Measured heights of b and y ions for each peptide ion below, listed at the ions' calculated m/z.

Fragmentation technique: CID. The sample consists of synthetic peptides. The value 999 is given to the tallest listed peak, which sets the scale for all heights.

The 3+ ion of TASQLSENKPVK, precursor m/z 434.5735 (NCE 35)
173.092 130 b2
293.190 40 y5^2
343.234 10 y3
401.227 30 y7^2
457.769 50 y8^2
521.798 50 y9^2
565.314 999 y10^2
600.833 160 y11^2

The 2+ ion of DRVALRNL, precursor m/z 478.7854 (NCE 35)
246.145 20 y2
272.135 30 b2
356.217 80 b6^2
371.204 20 b3
402.246 10 y3
413.238 170 b7^2
421.272 999 y7^2
442.241 20 b4
515.330 20 y4
555.325 30 b5
586.367 50 y5
685.436 80 y6
711.426 20 b6

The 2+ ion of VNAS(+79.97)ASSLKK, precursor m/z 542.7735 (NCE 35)
214.119 729 b2
275.208 140 y2
281.682 20 y5^2
285.156 350 b3
317.200 20 y6^2
388.292 140 y3
400.699 420 y7^2
436.218 350 y8^2
452.154 60 b4
469.721 30 b9^2
475.324 509 y4
493.239 999 y9^2
523.191 130 b5
562.356 490 y5
610.223 50 b6
633.393 490 y6
697.255 30 b7
800.391 420 y7
810.339 100 b8
871.428 629 y8
938.434 200 b9
985.471 20 y9

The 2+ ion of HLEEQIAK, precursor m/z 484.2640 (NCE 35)
147.113 50 y1
218.150 100 y2
251.150 470 b2
319.151 30 b5^2
331.234 30 y3
375.693 30 b6^2
380.193 40 b3
459.293 90 y4
509.235 80 b4
588.335 150 y5
637.294 260 b5
717.378 999 y6
750.378 280 b6
821.415 290 b7
830.462 519 y7

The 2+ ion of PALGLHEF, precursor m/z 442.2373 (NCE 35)
166.086 230 y1
169.097 430 b2
282.181 150 b3
295.129 270 y2
339.203 70 b4
358.192 20 y6^2
359.698 999 b7^2
393.711 10 y7^2
432.188 160 y3
452.287 70 b5
545.272 60 y4
589.346 350 b6
602.293 430 y5
715.377 879 y6
718.388 160 b7
786.414 250 y7

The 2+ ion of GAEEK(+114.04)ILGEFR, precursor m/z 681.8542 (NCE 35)
258.108 10 b3
322.187 400 y2
387.151 30 b4
451.230 150 y3
488.782 30 y7^2
508.251 999 y4
553.304 50 y8^2
617.825 100 y9^2
621.336 599 y5
629.289 190 b5
653.344 70 y10^2
734.420 410 y6
742.373 260 b6
855.457 569 b7
912.479 110 b8
976.557 130 y7
1041.521 200 b9
1105.600 40 y8
1188.589 80 b10

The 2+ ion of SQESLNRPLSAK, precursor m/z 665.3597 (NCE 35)
216.098 370 b2
218.150 120 y2
305.182 350 y3
345.140 220 b3
408.204 20 b7^2
418.266 40 y4
432.173 100 b4
449.777 60 y8^2
456.730 20 b8^2
493.293 859 y9^2
513.272 60 b9^2
515.319 899 y5
545.257 70 b5
556.788 120 b10^2
557.814 859 y10^2
592.307 90 b11^2
621.844 220 y11^2
671.420 210 y6
785.463 999 y7
815.401 999 b7
898.547 440 y8
912.453 20 b8
985.579 969 y9
1025.537 589 b9
1112.569 380 b10
1114.621 839 y10
1183.607 749 b11

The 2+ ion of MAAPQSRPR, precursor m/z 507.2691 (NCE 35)
175.119 278 y1
203.085 144 b2
258.156 22 y4^2
272.172 33 y2
274.122 189 b3
322.185 22 y5^2
371.175 999 b4
371.687 33 b7^2
406.230 422 y7^2
420.213 22 b8^2
428.273 144 y3
441.749 200 y8^2
499.233 966 b5
515.305 78 y4
586.265 33 b6
643.363 78 y5
740.416 200 y6
742.366 11 b7
811.453 89 y7
839.419 289 b8
882.490 22 y8

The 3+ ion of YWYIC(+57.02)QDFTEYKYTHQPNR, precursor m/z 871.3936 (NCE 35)
350.150 120 b2
386.215 20 y3
513.213 70 b3
514.273 30 y4
603.804 20 y9^2
626.297 20 b4
651.332 20 y5
668.326 10 y10^2
718.849 20 y11^2
752.380 30 y6
786.328 30 b5
792.384 40 y12^2
849.369 150 b12^2
914.387 90 b6
915.443 30 y7
993.942 450 y15^2
1029.413 10 b7
1050.484 450 y16^2
1113.983 20 b16^2
1132.016 999 y17^2
1206.601 10 y9
1225.055 20 y18^2

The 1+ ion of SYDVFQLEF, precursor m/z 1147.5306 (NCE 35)
366.130 40 b3
465.198 40 b4
536.271 100 y4
612.266 70 b5
683.340 110 y5
740.325 190 b6
782.408 30 y6
853.409 649 b7
897.435 20 y7
982.452 999 b8

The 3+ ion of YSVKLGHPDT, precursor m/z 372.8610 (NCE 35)
120.066 90 y1
239.637 20 b4^2
251.103 160 b2
296.179 10 b5^2
320.158 70 y6^2
324.689 20 b6^2
332.145 290 y3
350.171 10 b3
384.206 80 y7^2
393.219 210 b7^2
433.740 500 y8^2
469.204 30 y4
477.256 779 y9^2
478.266 999 b4
499.259 589 b9^2
526.226 50 y5
639.310 40 y6
648.372 10 b6